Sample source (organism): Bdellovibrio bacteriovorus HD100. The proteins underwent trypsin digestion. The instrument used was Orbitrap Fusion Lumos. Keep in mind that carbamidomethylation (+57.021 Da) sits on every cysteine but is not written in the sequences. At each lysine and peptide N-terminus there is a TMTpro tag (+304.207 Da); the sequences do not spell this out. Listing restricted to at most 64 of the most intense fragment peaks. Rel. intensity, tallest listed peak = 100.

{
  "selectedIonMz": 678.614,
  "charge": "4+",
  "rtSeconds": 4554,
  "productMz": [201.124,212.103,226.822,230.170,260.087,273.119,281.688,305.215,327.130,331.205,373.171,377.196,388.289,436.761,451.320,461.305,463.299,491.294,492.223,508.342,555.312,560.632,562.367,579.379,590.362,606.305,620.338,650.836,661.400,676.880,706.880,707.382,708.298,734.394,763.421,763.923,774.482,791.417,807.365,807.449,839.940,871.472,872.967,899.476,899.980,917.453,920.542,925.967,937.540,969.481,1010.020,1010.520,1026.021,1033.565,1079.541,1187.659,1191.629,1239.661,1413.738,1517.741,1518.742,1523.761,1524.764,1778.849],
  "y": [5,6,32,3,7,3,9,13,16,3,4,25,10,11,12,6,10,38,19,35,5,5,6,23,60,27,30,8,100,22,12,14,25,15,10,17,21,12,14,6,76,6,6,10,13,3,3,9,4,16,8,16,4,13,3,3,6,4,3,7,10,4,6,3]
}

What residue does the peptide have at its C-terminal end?
The residue is arginine (R).

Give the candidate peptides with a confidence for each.
WVALSGDPNDIKVTDDAMR, 99%

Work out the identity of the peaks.
201.12 [internal LS] | 212.10 [internal PN] | 260.09 [internal SGD] | 305.22 [whole tag] | 327.13 [internal DPN] | 373.17 [internal LSGD] | 377.20 [y3] | 463.30 [a1] | 491.29 [b1] | 492.22 [y4] | 562.37 [a2] | 590.36 [b2] | 620.34 [y8^2] | 661.40 [b3] | 676.88 [y9^2] | 708.30 [y6] | 734.39 [y10^2] | 774.48 [b4] | 791.42 [y11^2] | 807.37 [y7] | 839.94 [y12^2] | 917.45 [y14-NH3^2] | 925.97 [y14^2] | 969.48 [y15^2] | 1026.02 [y16^2] | 1033.57 [b7] | 1239.66 [y8]

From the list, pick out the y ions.
y3, y4, y6, y7, y8, y9, y10, y11, y12, y14, y15 and y16.

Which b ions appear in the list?
b1, b2, b3, b4 and b7.

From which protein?
Urocanate hydratase (hutU, Q6MJM2), residues 360 to 378.

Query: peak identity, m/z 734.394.
It is y10^2 at m/z 734.394: the last 10 residues (DIKVTDDAMR), charge 2+.